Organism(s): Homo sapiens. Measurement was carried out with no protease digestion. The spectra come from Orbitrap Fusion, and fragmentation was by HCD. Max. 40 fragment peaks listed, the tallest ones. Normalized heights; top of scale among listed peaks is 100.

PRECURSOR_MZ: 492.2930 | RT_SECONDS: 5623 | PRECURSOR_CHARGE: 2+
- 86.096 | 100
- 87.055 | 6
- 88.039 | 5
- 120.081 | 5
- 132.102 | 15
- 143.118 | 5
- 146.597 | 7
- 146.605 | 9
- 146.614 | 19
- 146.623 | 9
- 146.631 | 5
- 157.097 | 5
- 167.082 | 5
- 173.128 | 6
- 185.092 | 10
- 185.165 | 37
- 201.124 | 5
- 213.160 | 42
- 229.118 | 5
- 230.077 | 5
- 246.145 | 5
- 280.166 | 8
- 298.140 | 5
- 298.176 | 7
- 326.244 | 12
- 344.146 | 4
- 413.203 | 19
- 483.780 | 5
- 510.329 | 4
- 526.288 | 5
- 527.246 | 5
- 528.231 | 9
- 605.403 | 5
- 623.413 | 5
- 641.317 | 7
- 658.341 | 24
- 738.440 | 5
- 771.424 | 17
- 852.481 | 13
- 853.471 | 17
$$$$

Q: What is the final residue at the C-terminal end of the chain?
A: L/I, leucine or isoleucine.

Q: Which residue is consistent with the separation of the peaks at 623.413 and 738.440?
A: Gap 115.027: aspartate (D), residue mass 115.027.

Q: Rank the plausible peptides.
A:
- VILPSIDNI (confidence 0.99)

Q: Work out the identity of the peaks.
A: 132.102 (y1) | 246.145 (y2) | 658.341 (y6) | 771.424 (y7) | 213.160 (b2) | 326.244 (b3) | 510.329 (b5) | 623.413 (b6) | 738.440 (b7) | 852.481 (b8) | 229.118 (y2-NH3) | 344.146 (y3-NH3) | 641.317 (y6-NH3) | 605.403 (b6-H2O) | 185.165 (a2) | 483.780 (prec-NH3^2) | 157.097 (int(PS-CO)) | 167.082 (int(PS-H2O)) | 173.128 (int(SI-CO)) | 185.092 (int(PS)) | 201.124 (int(SI)) | 230.077 (int(DN)) | 280.166 (int(LPS-H2O)) | 298.176 (int(LPS)) | 413.203 (int(PSID)) | 527.246 (int(PSIDN)) | 86.096 (imm(L/I)) | 87.055 (imm(N)) | 88.039 (imm(D))

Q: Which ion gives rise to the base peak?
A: It is imm(L/I) at m/z 86.096: the immonium ion of leucine or isoleucine.

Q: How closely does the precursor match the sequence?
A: The deviation from the calculated m/z of 492.2922 is +1.6 ppm.